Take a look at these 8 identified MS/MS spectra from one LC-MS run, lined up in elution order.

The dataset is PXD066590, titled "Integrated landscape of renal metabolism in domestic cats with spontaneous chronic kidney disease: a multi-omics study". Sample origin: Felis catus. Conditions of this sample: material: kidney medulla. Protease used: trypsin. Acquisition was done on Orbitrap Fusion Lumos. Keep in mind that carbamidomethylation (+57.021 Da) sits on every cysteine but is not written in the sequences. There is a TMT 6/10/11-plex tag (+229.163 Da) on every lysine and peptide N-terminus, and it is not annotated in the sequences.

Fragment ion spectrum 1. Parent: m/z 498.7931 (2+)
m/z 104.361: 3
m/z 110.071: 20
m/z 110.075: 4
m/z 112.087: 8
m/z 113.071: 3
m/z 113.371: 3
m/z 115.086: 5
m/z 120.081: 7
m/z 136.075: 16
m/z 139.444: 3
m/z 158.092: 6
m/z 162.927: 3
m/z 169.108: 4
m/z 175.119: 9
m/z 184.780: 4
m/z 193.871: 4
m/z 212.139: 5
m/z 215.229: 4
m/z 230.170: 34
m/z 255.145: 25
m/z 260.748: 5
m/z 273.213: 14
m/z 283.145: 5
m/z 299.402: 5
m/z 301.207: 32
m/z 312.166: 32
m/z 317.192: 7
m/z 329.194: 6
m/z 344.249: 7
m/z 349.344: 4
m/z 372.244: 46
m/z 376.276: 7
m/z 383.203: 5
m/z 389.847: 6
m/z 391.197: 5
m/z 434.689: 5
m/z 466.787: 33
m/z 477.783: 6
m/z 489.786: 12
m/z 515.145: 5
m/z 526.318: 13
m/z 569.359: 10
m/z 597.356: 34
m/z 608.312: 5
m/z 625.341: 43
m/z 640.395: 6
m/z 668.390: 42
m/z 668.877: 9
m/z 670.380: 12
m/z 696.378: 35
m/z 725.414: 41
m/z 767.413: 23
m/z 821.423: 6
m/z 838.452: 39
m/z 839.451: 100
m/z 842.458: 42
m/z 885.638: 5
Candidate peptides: {"AAPGAAGPR": "99%"}
Modified residues: only the fixed ones
Calculated mass: 995.5715 Da
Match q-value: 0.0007
Source protein: H15 domain-containing protein (H1-10, A0ABI7WWL9)
Protein positions: 147-155
Assignments:
y(1) +R	175.12
y(3) +GP	329.19
y(7)	625.34
y(8) +A	696.38
b(1) +A	301.21
b(2) +A	372.24
b(4) +PG	526.32
b(5) +A	597.36
b(6) +A	668.39
b(7) +G	725.41
y(1)-NH3	158.09
y(2)-NH3	255.15
y(3)-NH3	312.17
y(4)-NH3	383.20
y(7)-NH3	608.31
a(1)	273.21
a(2)	344.25
a(5)	569.36
a(6)	640.40
p-H2O²⁺	489.79
imm. R-NH3	112.09
intact tag	230.17

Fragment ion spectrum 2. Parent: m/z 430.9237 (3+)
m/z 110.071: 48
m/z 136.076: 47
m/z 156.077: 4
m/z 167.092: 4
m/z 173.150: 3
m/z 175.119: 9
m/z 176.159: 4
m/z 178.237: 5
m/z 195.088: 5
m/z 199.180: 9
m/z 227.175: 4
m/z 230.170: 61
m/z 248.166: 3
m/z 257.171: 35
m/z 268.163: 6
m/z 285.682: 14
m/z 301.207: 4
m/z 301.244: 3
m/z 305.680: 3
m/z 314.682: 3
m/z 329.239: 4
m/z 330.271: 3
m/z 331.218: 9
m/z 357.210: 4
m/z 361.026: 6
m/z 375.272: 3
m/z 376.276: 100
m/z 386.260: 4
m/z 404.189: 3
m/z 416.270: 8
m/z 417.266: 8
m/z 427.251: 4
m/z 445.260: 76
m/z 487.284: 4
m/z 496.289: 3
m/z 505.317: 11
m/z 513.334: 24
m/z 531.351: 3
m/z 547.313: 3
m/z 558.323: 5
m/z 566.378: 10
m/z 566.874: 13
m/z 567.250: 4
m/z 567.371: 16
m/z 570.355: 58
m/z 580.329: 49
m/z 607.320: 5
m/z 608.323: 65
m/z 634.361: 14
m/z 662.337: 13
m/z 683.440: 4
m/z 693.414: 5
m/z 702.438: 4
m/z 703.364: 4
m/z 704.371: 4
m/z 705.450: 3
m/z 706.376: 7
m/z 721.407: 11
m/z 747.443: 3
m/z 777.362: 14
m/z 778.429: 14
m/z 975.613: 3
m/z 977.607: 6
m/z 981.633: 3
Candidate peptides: {"TNYIGHK": "99%"}
Modified residues: only the fixed ones
Calculated mass: 1289.7498 Da
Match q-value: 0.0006
Source protein: Thrombospondin 1 (THBS1, A0ABI7YQD1)
Protein positions: 256-262
Assignments:
y(1) +K	376.28
y(2) +H	513.33
y(2)²⁺	257.17
y(3) +G	570.36
y(3)²⁺	285.68
y(4) +I	683.44
b(1) +T	331.22
b(2) +N	445.26
b(3) +Y	608.32
b(4) +I	721.41
b(5) +G	778.43
b(2)-H2O	427.25
a(2)	417.27
a(3)	580.33
a(4)	693.41
internal-GH-CO	167.09
internal-GH	195.09
imm. H	110.07
imm. Y	136.08
intact tag	230.17

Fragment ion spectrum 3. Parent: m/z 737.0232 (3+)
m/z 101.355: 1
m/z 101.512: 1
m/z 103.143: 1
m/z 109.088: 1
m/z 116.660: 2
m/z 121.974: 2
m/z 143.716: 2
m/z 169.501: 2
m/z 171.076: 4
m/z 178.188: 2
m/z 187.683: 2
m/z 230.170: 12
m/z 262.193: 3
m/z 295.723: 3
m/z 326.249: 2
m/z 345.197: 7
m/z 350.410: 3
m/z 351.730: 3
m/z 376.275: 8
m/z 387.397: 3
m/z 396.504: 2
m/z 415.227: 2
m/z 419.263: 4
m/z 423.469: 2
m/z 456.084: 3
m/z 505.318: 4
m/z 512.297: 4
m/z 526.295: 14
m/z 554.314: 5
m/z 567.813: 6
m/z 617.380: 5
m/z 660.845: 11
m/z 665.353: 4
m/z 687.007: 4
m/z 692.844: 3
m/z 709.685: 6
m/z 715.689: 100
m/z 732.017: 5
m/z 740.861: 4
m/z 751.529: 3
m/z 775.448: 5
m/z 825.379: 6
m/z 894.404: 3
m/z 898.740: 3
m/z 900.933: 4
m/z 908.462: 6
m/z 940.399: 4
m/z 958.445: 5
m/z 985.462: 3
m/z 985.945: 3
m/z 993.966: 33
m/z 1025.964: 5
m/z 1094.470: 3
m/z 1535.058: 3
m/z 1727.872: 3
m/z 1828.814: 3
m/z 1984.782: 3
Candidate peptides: {"DKYGEM(+15.99)ADCCEK": "99%"}
Modified residues: oxidation on M6
Calculated mass: 2208.0470 Da
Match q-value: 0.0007
Source protein: Albumin (ALB, P49064)
Protein positions: 106-117
Assignments:
y(1) +K	376.28
y(2) +E	505.32
y(3) +C	665.35
y(4) +C	825.38
y(5) +D	940.40
b(1) +D	345.20
b(2)²⁺ +K	351.73
b(5)²⁺ +YGE	526.30
b(8)²⁺ +M(+15.99)AD	692.84
p-CH4SO³⁺	715.69
intact tag	230.17

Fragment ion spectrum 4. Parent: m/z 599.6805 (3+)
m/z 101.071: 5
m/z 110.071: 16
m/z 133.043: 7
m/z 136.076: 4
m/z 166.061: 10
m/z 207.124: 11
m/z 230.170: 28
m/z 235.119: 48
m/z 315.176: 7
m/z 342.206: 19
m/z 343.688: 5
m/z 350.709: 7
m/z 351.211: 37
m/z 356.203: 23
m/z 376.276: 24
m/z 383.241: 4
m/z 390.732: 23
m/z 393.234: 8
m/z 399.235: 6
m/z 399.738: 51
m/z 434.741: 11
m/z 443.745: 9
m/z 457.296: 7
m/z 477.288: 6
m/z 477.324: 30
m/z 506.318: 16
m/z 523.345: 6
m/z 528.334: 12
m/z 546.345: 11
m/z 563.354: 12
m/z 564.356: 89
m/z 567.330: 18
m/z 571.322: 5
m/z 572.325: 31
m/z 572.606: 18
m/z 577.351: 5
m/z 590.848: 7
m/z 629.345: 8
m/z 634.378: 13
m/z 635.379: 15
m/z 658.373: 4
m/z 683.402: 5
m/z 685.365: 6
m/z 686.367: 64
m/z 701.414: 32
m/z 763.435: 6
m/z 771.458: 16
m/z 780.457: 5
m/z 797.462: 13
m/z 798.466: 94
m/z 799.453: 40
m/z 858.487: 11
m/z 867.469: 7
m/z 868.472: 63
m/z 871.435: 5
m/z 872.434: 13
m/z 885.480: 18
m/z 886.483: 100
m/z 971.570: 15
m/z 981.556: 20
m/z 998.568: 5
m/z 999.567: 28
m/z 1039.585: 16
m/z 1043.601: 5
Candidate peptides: {"GAVDGGLSIPHSTK": "99%"}
Modified residues: only the fixed ones
Calculated mass: 1796.0198 Da
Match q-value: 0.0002
Source protein: Large ribosomal subunit protein uL18 (RPL5, A0ABI7XNL3)
Protein positions: 239-252
Assignments:
y(1) +K	376.28
y(2) +T	477.32
y(3) +S	564.36
y(4) +H	701.41
y(4)²⁺	351.21
y(5) +P	798.47
y(5)²⁺	399.74
b(3) +GAV	457.30
b(4) +D	572.33
b(5) +G	629.35
b(6) +G	686.37
b(7) +L	799.45
b(8) +S	886.48
b(9) +I	999.57
y(3)-H2O	546.35
y(4)-H2O	683.40
y(4)-H2O²⁺	342.21
y(5)-H2O	780.46
y(5)-H2O²⁺	390.73
b(8)-H2O	868.47
b(9)-H2O	981.56
a(6)	658.37
a(7)	771.46
a(8)	858.49
a(9)	971.57
internal-PH-CO	207.12
internal-PH	235.12
imm. H	110.07
intact tag	230.17

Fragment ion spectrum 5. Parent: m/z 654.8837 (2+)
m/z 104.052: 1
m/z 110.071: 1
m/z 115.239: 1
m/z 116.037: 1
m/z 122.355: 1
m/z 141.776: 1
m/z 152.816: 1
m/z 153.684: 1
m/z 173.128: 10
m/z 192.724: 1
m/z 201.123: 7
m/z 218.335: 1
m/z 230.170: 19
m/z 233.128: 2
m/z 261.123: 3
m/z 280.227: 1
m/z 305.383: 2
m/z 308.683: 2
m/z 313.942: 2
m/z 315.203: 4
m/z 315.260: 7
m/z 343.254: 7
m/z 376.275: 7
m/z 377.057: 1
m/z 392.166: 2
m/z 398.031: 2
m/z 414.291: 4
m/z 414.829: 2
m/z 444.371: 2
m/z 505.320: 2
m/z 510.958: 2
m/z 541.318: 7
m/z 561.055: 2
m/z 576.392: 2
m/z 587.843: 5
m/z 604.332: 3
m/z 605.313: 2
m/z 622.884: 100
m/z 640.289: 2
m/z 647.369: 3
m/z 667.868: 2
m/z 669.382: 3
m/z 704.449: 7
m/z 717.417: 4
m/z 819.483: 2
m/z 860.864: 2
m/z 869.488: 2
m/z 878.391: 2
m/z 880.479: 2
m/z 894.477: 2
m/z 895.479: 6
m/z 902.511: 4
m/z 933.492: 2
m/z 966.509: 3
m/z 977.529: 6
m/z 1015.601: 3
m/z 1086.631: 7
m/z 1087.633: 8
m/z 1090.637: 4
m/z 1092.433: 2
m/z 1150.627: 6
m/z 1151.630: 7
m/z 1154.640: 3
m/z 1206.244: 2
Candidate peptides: {"LM(+15.99)DQSLK": "90%"}
Modified residues: oxidation on M2
Calculated mass: 1307.7525 Da
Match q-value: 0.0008
Source protein: Tropomyosin 3 (TPM3, A0ABI7ZJ59)
Protein positions: 200-206
Assignments:
y(1) +K	376.28
y(3) +SL	576.39
y(4) +Q	704.45
y(5) +D	819.48
y(6) +M(+15.99)	966.51
b(1) +L	343.25
b(3) +M(+15.99)D	605.31
b(6) +QSL	933.49
y(6)-CH4SO	902.51
b(3)-CH4SO	541.32
b(6)-CH4SO	869.49
a(1)	315.26
p-CH4SO²⁺	622.88
imm. M	104.05
intact tag	230.17

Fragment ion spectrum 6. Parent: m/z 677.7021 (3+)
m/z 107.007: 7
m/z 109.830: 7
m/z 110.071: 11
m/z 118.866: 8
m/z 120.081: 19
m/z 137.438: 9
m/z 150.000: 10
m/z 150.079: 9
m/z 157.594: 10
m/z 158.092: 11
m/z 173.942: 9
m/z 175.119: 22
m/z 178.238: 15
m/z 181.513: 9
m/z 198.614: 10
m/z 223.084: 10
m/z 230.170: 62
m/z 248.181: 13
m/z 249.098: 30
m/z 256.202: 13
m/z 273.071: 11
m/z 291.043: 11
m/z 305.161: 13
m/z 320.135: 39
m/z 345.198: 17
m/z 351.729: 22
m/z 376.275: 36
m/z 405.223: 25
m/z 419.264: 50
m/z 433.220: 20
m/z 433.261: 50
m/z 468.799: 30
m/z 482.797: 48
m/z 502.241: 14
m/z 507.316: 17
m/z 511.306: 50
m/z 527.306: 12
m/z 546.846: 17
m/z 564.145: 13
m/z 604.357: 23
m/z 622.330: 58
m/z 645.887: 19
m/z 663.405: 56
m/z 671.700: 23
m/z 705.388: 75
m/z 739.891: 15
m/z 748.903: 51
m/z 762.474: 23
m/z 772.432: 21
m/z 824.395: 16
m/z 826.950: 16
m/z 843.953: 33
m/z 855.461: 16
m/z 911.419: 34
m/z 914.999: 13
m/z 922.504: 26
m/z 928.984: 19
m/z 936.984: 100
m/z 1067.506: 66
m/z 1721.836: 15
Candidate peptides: {"DKYVGVSSDSVGGFR": "99%"}
Modified residues: only the fixed ones
Calculated mass: 2030.0838 Da
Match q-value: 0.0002
Source protein: ENTH domain-containing protein (CLINT1, A0ABI7WVI9)
Protein positions: 157-171
Assignments:
y(1) +R	175.12
y(6)	622.33
y(8) +SD	824.40
y(9) +S	911.42
y(11) +GV	1067.51
y(14)²⁺ +KYV	843.95
b(1) +D	345.20
b(2)²⁺ +K	351.73
b(3)²⁺ +Y	433.26
b(4)²⁺ +V	482.80
b(5)²⁺ +G	511.31
b(7)²⁺ +VS	604.36
b(9)²⁺ +SD	705.39
b(10)²⁺ +S	748.90
b(12)²⁺ +VG	826.95
b(13)²⁺ +G	855.46
b(14)²⁺ +F	928.98
y(1)-NH3	158.09
y(2)-NH3	305.16
b(10)-H2O²⁺	739.89
p-H2O³⁺	671.70
imm. F	120.08
intact tag	230.17

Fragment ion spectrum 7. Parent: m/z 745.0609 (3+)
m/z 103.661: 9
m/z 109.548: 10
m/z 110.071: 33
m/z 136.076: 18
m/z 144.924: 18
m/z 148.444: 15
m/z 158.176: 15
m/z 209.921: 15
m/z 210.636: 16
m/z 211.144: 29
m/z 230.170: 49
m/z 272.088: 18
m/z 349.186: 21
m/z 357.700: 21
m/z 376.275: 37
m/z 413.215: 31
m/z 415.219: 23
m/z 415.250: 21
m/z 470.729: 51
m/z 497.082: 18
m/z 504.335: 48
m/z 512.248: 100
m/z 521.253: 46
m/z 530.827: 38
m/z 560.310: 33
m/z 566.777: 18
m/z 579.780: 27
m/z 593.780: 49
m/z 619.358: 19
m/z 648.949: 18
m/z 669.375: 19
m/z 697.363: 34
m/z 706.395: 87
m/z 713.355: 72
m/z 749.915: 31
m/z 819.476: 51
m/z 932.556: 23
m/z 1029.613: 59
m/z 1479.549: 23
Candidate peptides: {"GCLHQDTYPLISDQK": "99%"}
Modified residues: only the fixed ones
Calculated mass: 2232.1614 Da
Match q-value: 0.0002
Source protein: Epiplakin 1 (EPPK1, A0ABI7VST6)
Protein positions: 2038-2052
Assignments:
y(1) +K	376.28
y(2) +Q	504.34
y(3) +D	619.36
y(4) +S	706.40
y(5) +I	819.48
y(6) +L	932.56
y(7) +P	1029.61
b(3) +GCL	560.31
b(4) +H	697.36
b(4)²⁺	349.19
b(5)²⁺ +Q	413.22
b(6)²⁺ +D	470.73
b(7)²⁺ +T	521.25
b(7)-H2O²⁺	512.25
b(8)-H2O²⁺	593.78
a(4)	669.38
internal-PL	211.14
imm. H	110.07
imm. Y	136.08
intact tag	230.17

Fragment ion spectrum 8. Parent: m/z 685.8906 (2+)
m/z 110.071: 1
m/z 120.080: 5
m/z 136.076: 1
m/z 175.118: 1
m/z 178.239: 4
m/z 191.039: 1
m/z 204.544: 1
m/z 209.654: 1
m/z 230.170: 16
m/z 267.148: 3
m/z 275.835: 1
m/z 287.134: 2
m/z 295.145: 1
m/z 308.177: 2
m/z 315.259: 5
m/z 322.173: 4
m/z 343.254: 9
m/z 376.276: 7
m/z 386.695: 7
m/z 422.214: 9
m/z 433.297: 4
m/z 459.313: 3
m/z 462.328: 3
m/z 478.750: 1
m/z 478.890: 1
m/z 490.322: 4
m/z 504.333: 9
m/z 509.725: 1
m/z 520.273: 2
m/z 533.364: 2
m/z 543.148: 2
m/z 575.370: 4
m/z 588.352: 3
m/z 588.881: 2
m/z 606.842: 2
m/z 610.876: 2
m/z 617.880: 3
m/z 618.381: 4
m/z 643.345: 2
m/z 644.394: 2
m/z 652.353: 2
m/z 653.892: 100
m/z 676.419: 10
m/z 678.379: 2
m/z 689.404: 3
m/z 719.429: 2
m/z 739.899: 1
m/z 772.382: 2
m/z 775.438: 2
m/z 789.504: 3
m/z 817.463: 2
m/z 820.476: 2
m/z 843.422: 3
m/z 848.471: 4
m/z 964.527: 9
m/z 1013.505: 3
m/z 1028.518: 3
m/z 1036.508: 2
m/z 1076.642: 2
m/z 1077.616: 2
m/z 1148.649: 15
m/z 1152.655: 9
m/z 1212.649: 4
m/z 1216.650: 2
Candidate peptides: {"IFQTEM(+15.99)K": "90%"}
Modified residues: oxidation on M6
Calculated mass: 1369.7681 Da
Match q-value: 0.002
Source protein: Sulfotransferase (LOC101091113, A0ABI7XJ22)
Protein positions: 289-295
Assignments:
y(1) +K	376.28
y(3) +EM(+15.99)	652.35
y(6) +FQT	1028.52
b(1) +I	343.25
b(2) +F	490.32
b(3) +Q	618.38
b(4) +T	719.43
b(5) +E	848.47
y(2)-CH4SO	459.31
y(3)-CH4SO	588.35
y(4)-CH4SO	689.40
y(5)-CH4SO	817.46
y(6)-CH4SO	964.53
a(1)	315.26
a(2)	462.33
a(5)	820.48
p-CH4SO²⁺	653.89
imm. F	120.08
intact tag	230.17